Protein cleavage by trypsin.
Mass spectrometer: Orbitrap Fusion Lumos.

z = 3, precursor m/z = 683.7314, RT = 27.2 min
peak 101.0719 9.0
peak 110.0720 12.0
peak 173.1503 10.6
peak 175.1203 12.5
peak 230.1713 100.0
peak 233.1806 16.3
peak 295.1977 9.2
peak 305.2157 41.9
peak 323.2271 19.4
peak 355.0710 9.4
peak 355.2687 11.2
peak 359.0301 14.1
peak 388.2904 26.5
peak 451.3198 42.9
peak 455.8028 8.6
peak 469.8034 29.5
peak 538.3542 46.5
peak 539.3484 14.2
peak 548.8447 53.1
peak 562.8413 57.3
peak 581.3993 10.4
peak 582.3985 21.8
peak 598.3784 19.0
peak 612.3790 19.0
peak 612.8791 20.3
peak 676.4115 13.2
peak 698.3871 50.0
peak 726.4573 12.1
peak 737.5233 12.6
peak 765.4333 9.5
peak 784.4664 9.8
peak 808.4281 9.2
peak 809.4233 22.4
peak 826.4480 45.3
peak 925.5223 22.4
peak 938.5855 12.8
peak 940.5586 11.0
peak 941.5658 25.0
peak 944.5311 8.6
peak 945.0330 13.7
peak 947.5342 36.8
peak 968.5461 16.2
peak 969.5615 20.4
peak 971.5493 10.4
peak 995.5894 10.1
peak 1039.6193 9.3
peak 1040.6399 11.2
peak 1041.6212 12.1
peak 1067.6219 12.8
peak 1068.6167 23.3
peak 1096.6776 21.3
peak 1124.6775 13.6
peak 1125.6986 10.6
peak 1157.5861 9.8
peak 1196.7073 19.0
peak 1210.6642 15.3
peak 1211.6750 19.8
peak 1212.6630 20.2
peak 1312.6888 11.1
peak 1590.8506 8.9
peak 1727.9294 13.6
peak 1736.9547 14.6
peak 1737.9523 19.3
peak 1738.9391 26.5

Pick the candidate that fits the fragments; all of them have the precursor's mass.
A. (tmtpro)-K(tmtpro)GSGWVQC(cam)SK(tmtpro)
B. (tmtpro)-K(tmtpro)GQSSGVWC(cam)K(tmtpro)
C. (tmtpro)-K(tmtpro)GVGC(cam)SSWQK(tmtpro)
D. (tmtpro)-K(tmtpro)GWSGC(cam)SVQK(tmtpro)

Selected: A, (tmtpro)-K(tmtpro)GSGWVQC(cam)SK(tmtpro).

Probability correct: 0.99
Marked peaks:
101.0719 → imm(Q)
305.2157 → cleaved tag
451.3198 → y1
469.8034 → b4 2+
538.3542 → y2
562.8413 → b5 2+
612.3790 → b6 2+
612.8791 → b6 2+ isotope
676.4115 → b7 2+
698.3871 → y3
737.5233 → b1
808.4281 → y4-H2O
809.4233 → y4-NH3
826.4480 → y4
925.5223 → y5
938.5855 → b4
1096.6776 → a5
1124.6775 → b5
1312.6888 → y9